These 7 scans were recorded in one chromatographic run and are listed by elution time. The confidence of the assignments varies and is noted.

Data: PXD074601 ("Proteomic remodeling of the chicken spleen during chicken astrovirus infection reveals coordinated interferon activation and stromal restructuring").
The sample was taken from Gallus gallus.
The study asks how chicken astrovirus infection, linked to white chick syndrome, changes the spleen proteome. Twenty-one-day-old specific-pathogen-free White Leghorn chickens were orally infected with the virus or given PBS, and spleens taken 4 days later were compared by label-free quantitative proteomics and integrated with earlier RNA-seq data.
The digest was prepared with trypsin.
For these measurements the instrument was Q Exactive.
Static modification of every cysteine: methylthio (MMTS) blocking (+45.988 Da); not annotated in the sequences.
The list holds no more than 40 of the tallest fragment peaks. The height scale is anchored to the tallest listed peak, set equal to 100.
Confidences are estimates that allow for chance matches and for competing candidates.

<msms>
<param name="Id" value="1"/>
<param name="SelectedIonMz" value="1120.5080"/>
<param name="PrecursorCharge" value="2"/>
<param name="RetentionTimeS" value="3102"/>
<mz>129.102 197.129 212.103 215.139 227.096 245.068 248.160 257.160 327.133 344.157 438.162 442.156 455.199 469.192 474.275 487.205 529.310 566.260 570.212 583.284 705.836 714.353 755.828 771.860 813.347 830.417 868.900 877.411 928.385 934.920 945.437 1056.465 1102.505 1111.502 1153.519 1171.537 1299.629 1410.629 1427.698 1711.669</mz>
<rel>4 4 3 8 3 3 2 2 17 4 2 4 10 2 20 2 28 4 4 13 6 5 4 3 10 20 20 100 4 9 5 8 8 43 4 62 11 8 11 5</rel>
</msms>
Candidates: {"EIEDPNDQKPEDWDERPK": 0.99}
Explained intensity: 78%; Measured neutral mass: 2239.001 Da
Interpreted peaks: 129.102 y1-H2O, 212.103 int(PN), 215.139 a2, 257.160 int(QK), 442.156 int(DPND), 469.192 b4-H2O, 487.205 b4, 529.310 y4, 583.284 int(PNDQK), 705.836 y11-NH3++, 714.353 y11++, 771.860 y12++, 830.417 y6, 868.900 y14-NH3++, 877.411 y14++, 934.920 y15++, 945.437 y7, 1056.465 y8-H2O, 1111.502 precursor-H2O++, 1153.519 y9-H2O, 1171.537 y9, 1299.629 y10, 1410.629 b12, 1427.698 y11

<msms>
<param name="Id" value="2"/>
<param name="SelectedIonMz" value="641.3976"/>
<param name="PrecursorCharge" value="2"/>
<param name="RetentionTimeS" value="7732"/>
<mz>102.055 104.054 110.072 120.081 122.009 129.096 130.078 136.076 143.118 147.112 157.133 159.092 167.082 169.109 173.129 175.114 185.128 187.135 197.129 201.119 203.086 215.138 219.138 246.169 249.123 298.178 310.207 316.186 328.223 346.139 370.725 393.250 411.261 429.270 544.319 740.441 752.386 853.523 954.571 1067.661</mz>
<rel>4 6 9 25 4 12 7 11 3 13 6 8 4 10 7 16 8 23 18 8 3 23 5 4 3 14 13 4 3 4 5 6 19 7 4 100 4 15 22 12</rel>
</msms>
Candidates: {"ITLTLPVLNAAR": 0.90}
Explained intensity: 52%; Measured neutral mass: 1280.781 Da
Interpreted peaks: 197.129 b2-H2O, 215.138 b2, 298.178 int(TLT-H2O), 316.186 int(TLT), 328.223 b3, 370.725 y7++, 411.261 b4-H2O, 429.270 b4, 544.319 y5, 740.441 y7, 853.523 y8, 954.571 y9, 1067.661 y10

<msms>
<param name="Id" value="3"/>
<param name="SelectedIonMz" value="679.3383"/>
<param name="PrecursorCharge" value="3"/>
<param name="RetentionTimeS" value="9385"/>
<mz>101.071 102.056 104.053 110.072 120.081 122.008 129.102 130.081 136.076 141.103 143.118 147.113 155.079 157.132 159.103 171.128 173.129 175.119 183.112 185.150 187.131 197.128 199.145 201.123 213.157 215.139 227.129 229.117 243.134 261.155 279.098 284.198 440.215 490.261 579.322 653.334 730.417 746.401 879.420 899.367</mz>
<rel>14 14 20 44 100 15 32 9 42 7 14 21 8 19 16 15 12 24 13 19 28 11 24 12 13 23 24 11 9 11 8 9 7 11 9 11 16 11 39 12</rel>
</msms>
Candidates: {"IVHSPLTICFPEYTGANK": 0.90}
Explained intensity: 51%; From protein: Guanine nucleotide-binding protein G(i) subunit alpha-2 (GNAI2, P50147); Residues: 279-296; Protein's organism: Gallus gallus; Measured neutral mass: 2034.993 Da
Interpreted peaks: 102.056 imm(E), 110.072 imm(H), 120.081 imm(F), 129.102 y1-H2O, 136.076 imm(Y), 147.113 y1, 197.128 int(LT-H2O), 213.157 b2, 215.139 int(LT), 261.155 y2, 440.215 y8++, 490.261 y5, 730.417 b7-H2O, 879.420 y8

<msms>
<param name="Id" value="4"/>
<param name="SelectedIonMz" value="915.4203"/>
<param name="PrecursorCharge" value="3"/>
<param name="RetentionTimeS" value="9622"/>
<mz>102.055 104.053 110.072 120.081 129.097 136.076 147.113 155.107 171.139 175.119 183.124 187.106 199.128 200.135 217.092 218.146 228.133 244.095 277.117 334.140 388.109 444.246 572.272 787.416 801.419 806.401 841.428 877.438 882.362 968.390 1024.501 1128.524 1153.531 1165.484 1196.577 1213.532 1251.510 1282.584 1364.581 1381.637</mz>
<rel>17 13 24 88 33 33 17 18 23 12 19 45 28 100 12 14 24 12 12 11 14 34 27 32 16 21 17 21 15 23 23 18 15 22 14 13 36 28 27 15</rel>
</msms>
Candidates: {"NIDQSEFEGFSFFNSEFFKPEAK": 0.60}
Measured neutral mass: 2743.239 Da
Interpreted peaks: 102.055 imm(E), 120.081 imm(F), 147.113 y1, 200.135 a2, 218.146 y2, 228.133 b2, 334.140 int(FEG), 444.246 y4, 1128.524 y19-H2O++, 1196.577 y10

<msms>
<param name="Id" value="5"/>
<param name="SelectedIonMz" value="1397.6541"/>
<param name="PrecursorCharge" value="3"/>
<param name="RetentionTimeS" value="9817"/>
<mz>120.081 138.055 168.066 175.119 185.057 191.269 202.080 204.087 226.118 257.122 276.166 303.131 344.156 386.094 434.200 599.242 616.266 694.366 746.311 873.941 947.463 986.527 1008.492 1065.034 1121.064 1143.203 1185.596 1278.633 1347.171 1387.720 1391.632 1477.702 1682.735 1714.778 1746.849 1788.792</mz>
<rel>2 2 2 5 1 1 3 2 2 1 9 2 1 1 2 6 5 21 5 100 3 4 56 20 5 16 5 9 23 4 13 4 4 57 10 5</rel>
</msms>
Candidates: {"SNTGGQAFPQCVFDHWQILPGDPFDSASRPSQVVAETR": 0.90}
Explained intensity: 75%; From protein: Elongation factor 2 (EEF2, Q90705); Residues: 802-839; Protein's organism: Gallus gallus; Measured neutral mass: 4189.940 Da
Interpreted peaks: 120.081 imm(F), 175.119 y1, 185.057 b2-NH3, 202.080 b2, 226.118 int(PQ), 257.122 int(GQA), 276.166 y2, 303.131 b3, 344.156 int(TGGQ), 599.242 b7-NH3, 616.266 b7, 694.366 y13++, 746.311 b8-NH3, 873.941 y16++, 986.527 y9, 1008.492 y19++, 1065.034 y20++, 1185.596 y22++, 1278.633 y23++, 1347.171 y24++, 1387.720 y13, 1391.632 precursor-H2O+++, 1746.849 y16

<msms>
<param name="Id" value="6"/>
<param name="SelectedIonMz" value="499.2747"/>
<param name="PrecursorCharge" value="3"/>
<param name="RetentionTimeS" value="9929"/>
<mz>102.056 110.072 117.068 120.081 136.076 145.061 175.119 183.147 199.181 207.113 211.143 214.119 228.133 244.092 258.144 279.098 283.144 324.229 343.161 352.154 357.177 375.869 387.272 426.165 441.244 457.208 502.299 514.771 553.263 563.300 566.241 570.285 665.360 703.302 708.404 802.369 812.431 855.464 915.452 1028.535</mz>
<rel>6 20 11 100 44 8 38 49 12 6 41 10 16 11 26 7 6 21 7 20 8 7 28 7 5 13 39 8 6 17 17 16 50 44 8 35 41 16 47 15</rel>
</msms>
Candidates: {"SGILPILVHCLER": 0.99}
Explained intensity: 36%; Measured neutral mass: 1494.802 Da
Interpreted peaks: 102.056 imm(E), 110.072 imm(H), 145.061 b2, 175.119 y1, 258.144 b3, 324.229 int(ILP), 352.154 y5++, 514.771 y8++, 563.300 y9++, 566.241 y4, 703.302 y5, 802.369 y6, 915.452 y7, 1028.535 y8

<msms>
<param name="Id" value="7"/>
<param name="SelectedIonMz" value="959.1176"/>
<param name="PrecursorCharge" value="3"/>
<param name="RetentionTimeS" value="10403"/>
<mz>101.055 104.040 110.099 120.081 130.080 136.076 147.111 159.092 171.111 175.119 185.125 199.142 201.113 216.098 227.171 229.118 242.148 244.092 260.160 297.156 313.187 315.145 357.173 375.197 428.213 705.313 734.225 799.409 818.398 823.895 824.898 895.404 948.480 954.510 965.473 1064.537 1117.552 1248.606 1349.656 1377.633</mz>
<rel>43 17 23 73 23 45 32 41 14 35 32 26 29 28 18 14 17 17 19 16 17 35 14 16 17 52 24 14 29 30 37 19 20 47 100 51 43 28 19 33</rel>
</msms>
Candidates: {"NTVYLLFNPWCEGDIVFLSNEAER": 0.90}
Explained intensity: 48%; From protein: Protein-glutamine gamma-glutamyltransferase 4 (TGM4, A0A1D5P5P9); Residues: 131-154; Protein's organism: Gallus gallus; Measured neutral mass: 2874.331 Da
Interpreted peaks: 120.081 imm(F), 136.076 imm(Y), 159.092 imm(W), 175.119 y1, 216.098 b2, 229.118 int(DI), 244.092 int(NE), 297.156 b3-H2O, 375.197 y3, 705.313 y6, 734.225 int(PWCEGD), 818.398 y7, 948.480 b8-NH3, 965.473 y8, 1064.537 y9, 1349.656 y12